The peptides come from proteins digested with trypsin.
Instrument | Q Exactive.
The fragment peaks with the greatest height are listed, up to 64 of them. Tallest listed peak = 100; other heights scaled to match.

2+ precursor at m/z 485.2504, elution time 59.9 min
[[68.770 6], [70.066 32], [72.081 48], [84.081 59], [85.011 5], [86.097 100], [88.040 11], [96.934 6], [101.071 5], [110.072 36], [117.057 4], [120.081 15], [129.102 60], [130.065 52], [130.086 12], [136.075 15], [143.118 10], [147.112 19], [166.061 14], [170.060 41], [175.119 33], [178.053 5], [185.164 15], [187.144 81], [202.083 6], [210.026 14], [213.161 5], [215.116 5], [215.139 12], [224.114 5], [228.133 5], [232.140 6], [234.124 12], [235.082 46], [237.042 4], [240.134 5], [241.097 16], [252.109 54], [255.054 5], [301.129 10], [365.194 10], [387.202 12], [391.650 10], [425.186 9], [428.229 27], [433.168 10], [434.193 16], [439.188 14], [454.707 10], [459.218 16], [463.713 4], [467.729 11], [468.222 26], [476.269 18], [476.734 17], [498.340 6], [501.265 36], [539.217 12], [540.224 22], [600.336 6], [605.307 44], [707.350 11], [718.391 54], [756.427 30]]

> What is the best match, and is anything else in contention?
1. NHLEMIGR (confidence 99%)

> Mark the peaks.
175.119 = y1 +R; 232.140 = y2 +G; 476.269 = y4 +MI; 605.307 = y5 +E; 718.391 = y6 +L; 428.229 = y7^2+ +H; 252.109 = b2 +NH; 365.194 = b3 +L; 215.116 = y2-17; 235.082 = b2-17; 224.114 = a2; 476.734 = precursor-17^2+; 86.097 = imm(L/I); 110.072 = imm(H)

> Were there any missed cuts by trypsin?
None were missed.